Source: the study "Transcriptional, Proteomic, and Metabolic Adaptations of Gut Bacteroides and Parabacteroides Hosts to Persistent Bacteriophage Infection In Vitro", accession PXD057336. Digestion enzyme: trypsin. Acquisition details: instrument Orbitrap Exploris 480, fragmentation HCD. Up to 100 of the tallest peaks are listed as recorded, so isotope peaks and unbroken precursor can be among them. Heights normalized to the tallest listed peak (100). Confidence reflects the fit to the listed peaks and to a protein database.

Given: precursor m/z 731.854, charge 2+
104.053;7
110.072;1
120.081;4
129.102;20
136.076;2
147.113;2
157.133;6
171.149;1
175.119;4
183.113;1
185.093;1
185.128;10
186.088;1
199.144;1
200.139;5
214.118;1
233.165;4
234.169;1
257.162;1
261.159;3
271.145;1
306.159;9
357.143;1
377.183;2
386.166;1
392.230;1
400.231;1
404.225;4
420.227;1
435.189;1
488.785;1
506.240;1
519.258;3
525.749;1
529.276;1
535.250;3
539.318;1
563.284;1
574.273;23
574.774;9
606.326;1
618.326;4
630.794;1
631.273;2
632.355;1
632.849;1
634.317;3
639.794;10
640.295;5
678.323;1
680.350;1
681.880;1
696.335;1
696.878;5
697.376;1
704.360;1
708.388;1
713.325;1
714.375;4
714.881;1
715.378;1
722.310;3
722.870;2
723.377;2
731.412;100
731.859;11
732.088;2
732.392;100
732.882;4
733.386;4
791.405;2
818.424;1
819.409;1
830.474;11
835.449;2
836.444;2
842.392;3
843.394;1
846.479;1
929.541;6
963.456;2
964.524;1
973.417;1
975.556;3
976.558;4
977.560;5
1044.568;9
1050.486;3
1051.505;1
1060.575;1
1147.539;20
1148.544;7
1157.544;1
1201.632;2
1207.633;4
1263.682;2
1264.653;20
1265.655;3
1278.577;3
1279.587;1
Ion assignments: 104.05 is imm(M); 157.13 is a2; 175.12 is y1; 185.13 is b2; 306.16 is y2; 357.14 is internal PSGD; 525.75 is y9(2+); 574.27 is y10(2+); 574.77 is y10(2+) M+1; 630.79 is y11-H2O(2+); 639.79 is y11(2+); 640.30 is y11(2+) M+1; 678.32 is y5; 696.34 is y12(2+); 731.86 is precursor(2+); 791.41 is y6; 963.46 is y8; 1050.49 is y9; 1147.54 is y10; 1148.54 is y10 M+1; 1157.54 is b11; 1278.58 is y11; 1279.59 is y11 M+1
Sequence: AIMPSGDIEKDMR 99%
Chemical formula: C60H103N17O21S2; Theoretical neutral mass: 1461.6956 Da; Measured neutral mass: 1461.693 Da
Likely interfering peptide: AKGYDVVIVDTAGR (2+, m/z 732.40): 200.14 is b2; 257.16 is b3; 404.23 is y4; 420.23 is b4; 535.25 is b5; 634.32 is b6; 733.39 is b7; 830.47 is y8; 929.54 is y9; 1044.57 is y10; 1207.63 is y11; 1264.65 is y12